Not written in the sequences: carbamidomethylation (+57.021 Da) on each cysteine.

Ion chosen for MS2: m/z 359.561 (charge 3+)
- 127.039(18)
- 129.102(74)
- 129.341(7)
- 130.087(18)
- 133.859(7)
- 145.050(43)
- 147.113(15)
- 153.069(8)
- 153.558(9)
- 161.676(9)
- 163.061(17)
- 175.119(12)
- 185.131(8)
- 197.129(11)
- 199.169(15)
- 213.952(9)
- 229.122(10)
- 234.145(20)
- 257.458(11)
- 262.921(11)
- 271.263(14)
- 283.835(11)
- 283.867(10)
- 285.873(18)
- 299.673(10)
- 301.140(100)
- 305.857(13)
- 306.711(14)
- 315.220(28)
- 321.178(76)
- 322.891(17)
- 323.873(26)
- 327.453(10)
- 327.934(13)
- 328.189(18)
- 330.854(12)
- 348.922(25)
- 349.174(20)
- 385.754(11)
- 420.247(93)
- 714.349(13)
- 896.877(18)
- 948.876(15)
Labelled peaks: 147.113 [y1] | 234.145 [y2] | 321.178 [y3] | 420.247 [y4] | 129.102 [b2^2+] | 130.087 [y1-17]
Peptide candidates:
#1 KKISTVVSSK 0.99
Formula: C47H89N13O15 | Residues the ladder does not order: I3-V6

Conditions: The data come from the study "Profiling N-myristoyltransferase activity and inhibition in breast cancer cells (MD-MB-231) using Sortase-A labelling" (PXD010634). Origin (species): Homo sapiens. Conditions of this sample: strain: MDA-MB-231; material: cell lysate; treatment: IMP-1088 (NMT inhibitor); dose: 100 nM; time: 24 h; medium: low-glucose DMEM with 10% FBS; extract: SrtA labelling with Biotin-ALPET-Haa, biotin peptide enrichment. Proteolysis: trypsin. Measured on Q Exactive (HCD).